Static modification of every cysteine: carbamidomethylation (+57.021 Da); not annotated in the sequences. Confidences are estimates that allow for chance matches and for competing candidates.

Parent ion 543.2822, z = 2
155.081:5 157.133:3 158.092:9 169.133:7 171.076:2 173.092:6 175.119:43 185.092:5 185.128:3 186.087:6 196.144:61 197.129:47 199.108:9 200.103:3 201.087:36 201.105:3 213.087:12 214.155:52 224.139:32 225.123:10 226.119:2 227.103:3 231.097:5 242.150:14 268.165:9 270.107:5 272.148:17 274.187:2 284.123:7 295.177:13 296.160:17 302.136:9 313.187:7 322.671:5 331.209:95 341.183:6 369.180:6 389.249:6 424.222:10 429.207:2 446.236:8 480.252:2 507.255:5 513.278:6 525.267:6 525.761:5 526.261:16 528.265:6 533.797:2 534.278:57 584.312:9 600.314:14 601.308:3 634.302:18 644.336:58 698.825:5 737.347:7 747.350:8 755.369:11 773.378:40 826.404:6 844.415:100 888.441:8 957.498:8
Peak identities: 175.119 is y1, 274.187 is y2, 331.209 is y3, 446.236 is y4, 272.148 is y5^2, 644.336 is y6, 322.671 is y6^2, 773.378 is y7, 844.415 is y8, 957.498 is y9, 242.150 is b2, 313.187 is b3, 158.092 is y1-NH3, 429.207 is y4-NH3, 826.404 is y8-H2O, 224.139 is b2-H2O, 225.123 is b2-NH3, 295.177 is b3-H2O, 296.160 is b3-NH3, 424.222 is b4-H2O, 525.267 is b5-H2O, 737.347 is b7-H2O, 214.155 is a2, 534.278 is precursor-H2O^2, 157.133 is int LA-CO, 173.092 is int AE-CO, 185.092 is int PD-CO, 185.128 is int LA, 199.108 is int TP, 201.087 is int AE, 213.087 is int PD, 231.097 is int ET, 270.107 is int PDG, 284.123 is int AET-H2O, 302.136 is int AET, 369.180 is int PDGV
Peptide call: QLAETPDGVR (near certain)
Mods: none | Elemental formula: C45H76N14O17 | Calculated mass: 1084.5513 Da | Precursor mass error: -1.3 ppm | Explained intensity: 72% | Bonds covered: 9 of 9 | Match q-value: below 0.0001 | Taxon: Ruegeria pomeroyi | Measured neutral mass: 1084.550 Da

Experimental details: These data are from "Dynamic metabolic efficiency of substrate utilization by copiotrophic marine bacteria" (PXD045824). Species listed for the study: Alteromonas macleodii and Ruegeria pomeroyi DSS-3. Conditions of this sample: strain: DSS-3; material: cells; medium: acetate. Protein digestion was performed with trypsin. MS used: Orbitrap Fusion.